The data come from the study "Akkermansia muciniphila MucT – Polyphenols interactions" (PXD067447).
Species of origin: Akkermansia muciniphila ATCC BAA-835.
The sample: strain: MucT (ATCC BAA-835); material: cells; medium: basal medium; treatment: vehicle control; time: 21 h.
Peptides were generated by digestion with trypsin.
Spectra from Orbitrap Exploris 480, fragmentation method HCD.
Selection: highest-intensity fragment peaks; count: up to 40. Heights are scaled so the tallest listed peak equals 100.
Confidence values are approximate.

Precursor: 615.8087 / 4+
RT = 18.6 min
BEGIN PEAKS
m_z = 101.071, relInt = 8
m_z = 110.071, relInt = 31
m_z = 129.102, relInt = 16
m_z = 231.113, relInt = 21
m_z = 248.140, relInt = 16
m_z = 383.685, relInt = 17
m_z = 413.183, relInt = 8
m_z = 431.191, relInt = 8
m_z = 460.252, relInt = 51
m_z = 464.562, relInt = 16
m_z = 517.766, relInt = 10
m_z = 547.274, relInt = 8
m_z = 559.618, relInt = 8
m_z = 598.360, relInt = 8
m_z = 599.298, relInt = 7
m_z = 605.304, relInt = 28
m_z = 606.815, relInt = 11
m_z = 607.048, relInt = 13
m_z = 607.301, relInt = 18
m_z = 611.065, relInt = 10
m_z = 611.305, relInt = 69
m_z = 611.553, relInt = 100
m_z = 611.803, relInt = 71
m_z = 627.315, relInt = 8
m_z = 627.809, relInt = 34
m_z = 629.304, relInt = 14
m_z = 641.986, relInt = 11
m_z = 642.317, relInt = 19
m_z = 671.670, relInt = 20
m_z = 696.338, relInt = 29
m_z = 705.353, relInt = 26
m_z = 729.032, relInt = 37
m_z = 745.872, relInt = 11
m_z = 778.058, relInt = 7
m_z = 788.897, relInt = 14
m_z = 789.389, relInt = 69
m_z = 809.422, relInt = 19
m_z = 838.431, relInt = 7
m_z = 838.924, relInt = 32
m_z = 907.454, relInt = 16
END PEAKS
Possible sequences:
  QFATAQHVSVHGYN(+0.98)GRETLTSR: 98%
Molecular formula: C105H162N34O35
Matched intensity: 79%
Protein: Uncharacterized protein (Amuc_1656, B2UM31)
Location: 52-73
Species: Akkermansia muciniphila
What each peak is:
BEGIN PEAKS
m_z = 101.071, relInt = 8, annotation = a1
m_z = 110.071, relInt = 31, annotation = Imm-H
m_z = 129.102, relInt = 16, annotation = ?
m_z = 231.113, relInt = 21, annotation = ?
m_z = 248.140, relInt = 16, annotation = a2
m_z = 383.685, relInt = 17, annotation = b7-H2O 2+
m_z = 413.183, relInt = 8, annotation = ?
m_z = 431.191, relInt = 8, annotation = b4-NH3
m_z = 460.252, relInt = 51, annotation = y8 2+
m_z = 464.562, relInt = 16, annotation = y12 3+
m_z = 517.766, relInt = 10, annotation = y9 2+
m_z = 547.274, relInt = 8, annotation = ?
m_z = 559.618, relInt = 8, annotation = y15 3+
m_z = 598.360, relInt = 8, annotation = ?
m_z = 599.298, relInt = 7, annotation = y10 2+
m_z = 605.304, relInt = 28, annotation = y16 3+
m_z = 606.815, relInt = 11, annotation = ?
m_z = 607.048, relInt = 13, annotation = ?
m_z = 607.301, relInt = 18, annotation = ?
m_z = 611.065, relInt = 10, annotation = ?
m_z = 611.305, relInt = 69, annotation = precursor-H2O 4+
m_z = 611.553, relInt = 100, annotation = precursor-NH3 4+
m_z = 611.803, relInt = 71, annotation = precursor-NH3 4+ isotope
m_z = 627.315, relInt = 8, annotation = ?
m_z = 627.809, relInt = 34, annotation = y11 2+
m_z = 629.304, relInt = 14, annotation = b6-H2O
m_z = 641.986, relInt = 11, annotation = ?
m_z = 642.317, relInt = 19, annotation = ?
m_z = 671.670, relInt = 20, annotation = y18 3+
m_z = 696.338, relInt = 29, annotation = y12 2+
m_z = 705.353, relInt = 26, annotation = y19 3+
m_z = 729.032, relInt = 37, annotation = y20 3+
m_z = 745.872, relInt = 11, annotation = y13 2+
m_z = 778.058, relInt = 7, annotation = y21 3+
m_z = 788.897, relInt = 14, annotation = ?
m_z = 789.389, relInt = 69, annotation = y14 2+
m_z = 809.422, relInt = 19, annotation = ?
m_z = 838.431, relInt = 7, annotation = ?
m_z = 838.924, relInt = 32, annotation = y15 2+
m_z = 907.454, relInt = 16, annotation = y16 2+
END PEAKS